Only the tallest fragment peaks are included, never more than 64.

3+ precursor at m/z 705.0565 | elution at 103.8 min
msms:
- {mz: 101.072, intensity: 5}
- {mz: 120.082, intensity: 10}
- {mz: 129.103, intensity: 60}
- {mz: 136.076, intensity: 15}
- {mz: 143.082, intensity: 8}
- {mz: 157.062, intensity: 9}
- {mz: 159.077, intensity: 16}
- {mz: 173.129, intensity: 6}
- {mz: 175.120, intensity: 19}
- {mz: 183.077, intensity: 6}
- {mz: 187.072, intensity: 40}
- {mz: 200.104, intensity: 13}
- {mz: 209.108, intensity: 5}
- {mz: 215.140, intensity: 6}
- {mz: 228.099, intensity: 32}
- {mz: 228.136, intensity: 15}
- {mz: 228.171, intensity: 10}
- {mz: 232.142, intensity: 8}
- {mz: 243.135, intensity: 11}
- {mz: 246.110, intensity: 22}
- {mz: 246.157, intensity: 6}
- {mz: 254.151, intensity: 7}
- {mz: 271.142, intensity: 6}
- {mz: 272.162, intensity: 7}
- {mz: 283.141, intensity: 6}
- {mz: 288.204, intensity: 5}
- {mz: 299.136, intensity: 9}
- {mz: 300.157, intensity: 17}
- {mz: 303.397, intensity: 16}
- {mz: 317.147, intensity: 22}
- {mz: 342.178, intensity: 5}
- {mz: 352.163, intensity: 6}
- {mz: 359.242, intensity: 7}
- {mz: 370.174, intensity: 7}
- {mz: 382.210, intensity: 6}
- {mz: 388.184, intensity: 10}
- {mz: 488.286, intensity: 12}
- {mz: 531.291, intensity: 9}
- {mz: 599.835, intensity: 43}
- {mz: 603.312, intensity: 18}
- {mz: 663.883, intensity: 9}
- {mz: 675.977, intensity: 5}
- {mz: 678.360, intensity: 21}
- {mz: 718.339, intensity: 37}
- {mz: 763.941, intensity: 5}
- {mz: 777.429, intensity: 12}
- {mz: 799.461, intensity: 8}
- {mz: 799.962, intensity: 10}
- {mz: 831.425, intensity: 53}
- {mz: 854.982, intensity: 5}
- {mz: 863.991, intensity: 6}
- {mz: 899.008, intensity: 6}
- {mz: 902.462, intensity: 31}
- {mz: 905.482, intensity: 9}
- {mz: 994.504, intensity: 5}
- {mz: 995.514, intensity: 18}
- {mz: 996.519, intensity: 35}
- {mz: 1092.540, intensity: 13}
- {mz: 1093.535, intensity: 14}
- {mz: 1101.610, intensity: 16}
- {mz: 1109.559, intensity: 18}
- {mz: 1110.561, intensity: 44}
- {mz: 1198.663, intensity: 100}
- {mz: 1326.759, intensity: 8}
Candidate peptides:
1. SSAAAQATVKPPVQVFGLEGR - almost certain
Modified residues: none; Chemical formula: C93H153N27O29; Calculated monoisotopic mass: 2112.1328 Da; Precursor error: +7.1 ppm; Bonds covered: 14 of 20; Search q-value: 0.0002; Source protein: ATP synthase subunit O, mitochondrial (ATPsynO, Q24439); Observed mass: 2112.148 Da; Cleavage: one end was not made by the enzyme; Stretches of unproven order: S1-A3, T8-V9, P12-V13, G17-E19
Assignments:
ion	m/z
Imm-Q	101.072
Imm-F	120.082
internal-AA	143.082
b2-H2O	157.062
internal-SA	159.077
y1	175.120
internal-EG	187.072
internal-AQ	200.104
internal-LE-CO	215.140
b3-H2O	228.099
internal-VQ	228.136
internal-VK	228.171
y2	232.142
internal-LE	243.135
b3	246.110
internal-ATV-H2O	254.151
internal-AAQ	271.142
internal-ATV	272.162
b4-H2O	299.136
internal-GLE	300.157
b4	317.147
internal-AAAQ	342.178
b5-H2O	370.174
b5	388.184
y5	531.291
y11++	599.835
y12++	663.883
y6	678.360
y14++	763.941
y7	777.429
y15++	799.461
y15++ isotope	799.962
y16-NH3++	854.982
y17++	899.008
y8	905.482
b11-NH3	995.514
y10	1101.610
y11	1198.663
y12	1326.759

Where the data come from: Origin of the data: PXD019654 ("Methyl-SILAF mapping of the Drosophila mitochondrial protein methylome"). Species sampled: Drosophila melanogaster. enzyme=trypsin. The method of fragmentation was HCD.